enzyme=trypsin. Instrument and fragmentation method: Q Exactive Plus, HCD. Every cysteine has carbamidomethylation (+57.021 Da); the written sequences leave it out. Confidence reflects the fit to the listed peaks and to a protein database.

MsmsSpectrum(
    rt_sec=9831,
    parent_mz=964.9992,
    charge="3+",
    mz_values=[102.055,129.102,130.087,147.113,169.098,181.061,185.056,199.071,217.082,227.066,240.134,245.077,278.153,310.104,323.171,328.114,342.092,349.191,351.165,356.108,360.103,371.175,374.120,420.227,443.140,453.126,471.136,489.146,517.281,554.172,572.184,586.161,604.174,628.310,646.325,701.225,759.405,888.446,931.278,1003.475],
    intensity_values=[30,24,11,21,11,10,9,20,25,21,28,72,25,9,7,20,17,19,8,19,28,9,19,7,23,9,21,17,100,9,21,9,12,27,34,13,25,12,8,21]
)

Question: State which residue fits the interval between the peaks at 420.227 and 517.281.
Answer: Measured gap 97.054 versus residue mass 97.053: a match to proline (P).

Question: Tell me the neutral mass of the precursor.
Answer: 2891.976 Da, which is the difference m/z − 1.00728 multiplied by 3.

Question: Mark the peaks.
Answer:
102.055  Imm-E
129.102  y1-H2O
130.087  y1-NH3
147.113  y1
169.098  PA internal
199.071  b2-H3PO4
217.082  ED-CO internal
227.066  ED-H2O internal
240.134  PAA internal
245.077  ED internal
278.153  y2
328.114  b3-H3PO4
342.092  EDD-H2O internal
349.191  y3
356.108  EED-H2O internal
360.103  EDD internal
371.175  PAAM internal
374.120  EED internal
420.227  y4
443.140  b4-H3PO4
489.146  DEED internal
517.281  y5
572.184  b5-H3PO4
628.310  y6-H2O
646.325  y6
701.225  b6-H3PO4
759.405  y7
888.446  y8
931.278  b8-H3PO4
1003.475  y9

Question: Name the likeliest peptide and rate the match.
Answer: S(ph)EEDEEDDEDEDEDEDEIEPAAMK (firm)